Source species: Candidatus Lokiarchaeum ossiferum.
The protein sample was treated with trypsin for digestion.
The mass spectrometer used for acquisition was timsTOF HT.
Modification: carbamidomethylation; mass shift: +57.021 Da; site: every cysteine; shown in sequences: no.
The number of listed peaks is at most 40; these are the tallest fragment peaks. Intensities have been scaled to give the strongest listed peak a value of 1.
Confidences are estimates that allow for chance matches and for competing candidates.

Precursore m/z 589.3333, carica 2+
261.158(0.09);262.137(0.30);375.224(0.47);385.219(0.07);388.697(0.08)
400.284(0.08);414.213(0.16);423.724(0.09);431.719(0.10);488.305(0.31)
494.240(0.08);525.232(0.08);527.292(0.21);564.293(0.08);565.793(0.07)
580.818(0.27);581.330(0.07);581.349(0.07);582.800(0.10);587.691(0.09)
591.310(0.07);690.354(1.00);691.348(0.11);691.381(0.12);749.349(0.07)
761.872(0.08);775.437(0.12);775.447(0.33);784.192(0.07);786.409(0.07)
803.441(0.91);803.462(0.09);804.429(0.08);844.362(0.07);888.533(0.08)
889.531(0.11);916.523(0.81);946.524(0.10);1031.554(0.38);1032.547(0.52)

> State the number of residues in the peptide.
Residues: 9.

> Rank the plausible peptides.
1) RQEIYILDK [99%]

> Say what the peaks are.
262.137 is y2; 375.224 is y3; 414.213 is b3; 488.305 is y4; 527.292 is b4; 580.818 is precursor-NH3^2; 690.354 is b5; 775.447 is a6; 786.409 is b6-NH3; 803.441 is b6; 888.533 is a7; 916.523 is b7; 1031.554 is b8

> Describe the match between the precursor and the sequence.
The calculated m/z is 589.3324, so the error is +1.5 ppm.

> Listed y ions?
y2, y3 and y4.